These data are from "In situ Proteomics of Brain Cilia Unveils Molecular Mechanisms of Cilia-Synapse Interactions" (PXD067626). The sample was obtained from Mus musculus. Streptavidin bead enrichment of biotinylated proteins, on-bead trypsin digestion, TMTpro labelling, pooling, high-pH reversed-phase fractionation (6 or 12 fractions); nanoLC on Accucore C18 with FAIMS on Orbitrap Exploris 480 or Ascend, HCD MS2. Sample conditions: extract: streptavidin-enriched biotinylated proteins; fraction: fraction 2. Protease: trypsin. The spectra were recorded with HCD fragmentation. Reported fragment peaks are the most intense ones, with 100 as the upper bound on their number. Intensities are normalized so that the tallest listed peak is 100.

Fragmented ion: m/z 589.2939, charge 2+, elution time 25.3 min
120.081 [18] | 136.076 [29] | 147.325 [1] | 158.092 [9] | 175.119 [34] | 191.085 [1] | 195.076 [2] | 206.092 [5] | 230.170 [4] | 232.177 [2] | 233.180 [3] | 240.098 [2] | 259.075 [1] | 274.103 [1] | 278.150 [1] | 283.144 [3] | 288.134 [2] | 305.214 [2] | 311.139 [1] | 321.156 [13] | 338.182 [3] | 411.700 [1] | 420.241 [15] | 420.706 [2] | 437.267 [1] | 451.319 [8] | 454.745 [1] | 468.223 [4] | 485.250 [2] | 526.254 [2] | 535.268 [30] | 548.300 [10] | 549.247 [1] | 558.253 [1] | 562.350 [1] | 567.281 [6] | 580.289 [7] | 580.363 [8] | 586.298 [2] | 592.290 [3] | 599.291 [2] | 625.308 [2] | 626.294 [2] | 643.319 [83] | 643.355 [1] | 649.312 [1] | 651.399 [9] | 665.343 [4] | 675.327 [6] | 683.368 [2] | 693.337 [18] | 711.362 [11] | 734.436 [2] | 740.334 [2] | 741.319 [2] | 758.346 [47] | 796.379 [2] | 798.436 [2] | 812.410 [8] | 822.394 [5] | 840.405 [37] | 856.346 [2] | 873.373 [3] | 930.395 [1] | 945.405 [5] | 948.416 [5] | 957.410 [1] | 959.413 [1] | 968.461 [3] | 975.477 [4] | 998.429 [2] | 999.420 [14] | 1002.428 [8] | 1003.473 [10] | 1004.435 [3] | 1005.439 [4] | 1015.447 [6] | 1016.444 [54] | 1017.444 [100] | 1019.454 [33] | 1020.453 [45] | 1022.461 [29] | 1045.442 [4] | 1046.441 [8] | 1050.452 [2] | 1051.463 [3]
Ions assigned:
y(1) +R: 175.119
y(2) +Y: 338.182
y(3) +F: 485.250
y(4) +T: 586.298
y(5) +G: 643.319
y(6) +D: 758.346
b(1) +[TMTpro]-D: 420.241
b(2) +D: 535.268
b(3) +G: 592.290
b(4) +T: 693.337
b(5) +F: 840.405
b(6) +Y: 1003.473
y(1)-NH3: 158.092
y(2)-NH3: 321.156
y(3)-NH3: 468.223
y(5)-H2O: 625.308
y(5)-NH3: 626.294
y(6)-H2O: 740.334
y(6)-NH3: 741.319
b(4)-H2O: 675.327
b(5)-H2O: 822.394
a(4): 665.343
a(5): 812.410
a(6): 975.477
p-H2O 2+: 580.289
int. DGT: 274.103
int. FY-CO: 283.144
int. FY: 311.139
imm(F): 120.081
imm(Y): 136.076
whole tag: 305.214
Best hit: [TMTpro]-DDGTFYR (confidence 0.99)
PTMs: a TMTpro tag on the N-terminus
Cleavages seen: 6 of 6
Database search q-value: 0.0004
Neutral mass: 1176.573 Da